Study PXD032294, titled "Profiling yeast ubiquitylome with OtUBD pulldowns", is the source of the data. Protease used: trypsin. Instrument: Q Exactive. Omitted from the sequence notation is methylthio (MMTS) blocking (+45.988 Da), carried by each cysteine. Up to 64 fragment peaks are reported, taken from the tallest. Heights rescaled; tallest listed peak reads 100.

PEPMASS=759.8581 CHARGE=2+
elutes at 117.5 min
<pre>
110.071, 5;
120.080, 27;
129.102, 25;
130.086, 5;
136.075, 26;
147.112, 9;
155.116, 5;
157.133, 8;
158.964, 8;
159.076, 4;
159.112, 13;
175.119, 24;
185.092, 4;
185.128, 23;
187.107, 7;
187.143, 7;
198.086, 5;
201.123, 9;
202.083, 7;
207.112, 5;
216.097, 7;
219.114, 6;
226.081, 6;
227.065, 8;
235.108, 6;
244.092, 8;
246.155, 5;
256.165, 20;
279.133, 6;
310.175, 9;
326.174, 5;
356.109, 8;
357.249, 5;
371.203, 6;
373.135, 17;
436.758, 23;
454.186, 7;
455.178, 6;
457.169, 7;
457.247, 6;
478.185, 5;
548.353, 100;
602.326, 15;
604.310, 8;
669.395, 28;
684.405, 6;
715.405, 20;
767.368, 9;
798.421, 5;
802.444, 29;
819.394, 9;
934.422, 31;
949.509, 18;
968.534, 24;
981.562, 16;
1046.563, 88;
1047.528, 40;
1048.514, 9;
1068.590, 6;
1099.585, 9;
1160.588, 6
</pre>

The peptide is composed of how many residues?
12 residues.

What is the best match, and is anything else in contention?
QDEVIDSQFFYK
Certainty: firm

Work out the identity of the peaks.
imm. F (120.080), y_1-18 (129.102), y_1-17 (130.086), imm. Y (136.075), y_1 (147.112), a_2 (216.097), b_2-18 (226.081), b_2-17 (227.065), b_2 (244.092), y_2 (310.175), b_3-17 (356.109), b_3 (373.135), b_4-18 (454.186), b_4-17 (455.178), y_3 (457.247), y_4 (604.310), y_6 (819.394), y_7 (934.422), y_8 (1047.528)
Probably mixed in: TGSNNPFSLENIAR/2 at m/z 760.38, with b_2 (159.076), y_1 (175.119), y_2 (246.155), y_5 (602.326), y_6 (715.405), y_7 (802.444), y_8 (949.509), y_9 (1046.563)